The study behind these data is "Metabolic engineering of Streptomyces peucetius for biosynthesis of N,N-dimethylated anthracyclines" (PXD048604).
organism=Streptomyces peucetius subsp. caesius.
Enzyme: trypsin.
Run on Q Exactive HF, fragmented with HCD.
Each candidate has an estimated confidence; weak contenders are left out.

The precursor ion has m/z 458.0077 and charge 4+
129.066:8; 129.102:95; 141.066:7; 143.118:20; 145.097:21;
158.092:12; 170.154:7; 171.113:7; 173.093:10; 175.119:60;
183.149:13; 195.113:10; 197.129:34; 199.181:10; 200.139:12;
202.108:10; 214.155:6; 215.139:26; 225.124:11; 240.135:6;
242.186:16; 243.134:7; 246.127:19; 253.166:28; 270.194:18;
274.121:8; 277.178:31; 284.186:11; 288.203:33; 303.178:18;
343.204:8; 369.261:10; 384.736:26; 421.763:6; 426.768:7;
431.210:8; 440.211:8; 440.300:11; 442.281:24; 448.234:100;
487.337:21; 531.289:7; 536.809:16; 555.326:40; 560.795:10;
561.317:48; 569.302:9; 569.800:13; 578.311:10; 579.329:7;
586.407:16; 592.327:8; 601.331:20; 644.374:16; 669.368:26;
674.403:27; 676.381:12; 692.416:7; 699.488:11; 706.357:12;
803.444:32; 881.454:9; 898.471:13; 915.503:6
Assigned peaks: int. GA (129.066); int. VA-CO (143.118); y1-NH3 (158.092); int. VA (171.113); y1 (175.119); int. AK (200.139); int. EI-CO (215.139); int. EI-H2O (225.124); int. EI (243.134); int. LC[Carbamidomethyl]-CO (246.127); b2-NH3 (253.166); b2 (270.194); int. LC[Carbamidomethyl] (274.121); y2 (288.203); b3 (369.261); y3-NH3 (431.210); b4 (440.300); y3 (448.234); b5 (555.326); y4 (561.317); b11-H2O++ (569.302); b11-NH3++ (569.800); b11++ (578.311); b6 (669.368); y5 (674.403); y6 (803.444); b9-NH3 (881.454); b9 (898.471)
Assignment: LRVADNTGAKEILC[Carbamidomethyl]IR
Match confidence: very strong, 99%
Mods: carbamidomethylation on C14; Molecular formula: C77H137N25O24S; Theoretical neutral mass: 1827.9989 Da; Precursor error: +1.5 ppm; Backbone bonds with an ion: 12 of 15; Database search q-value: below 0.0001; Source protein: Large ribosomal subunit protein uL14 (rplN, A0ABY6IA51); Location: 8-23; Stretches of unproven order: L1-R2, T7-A9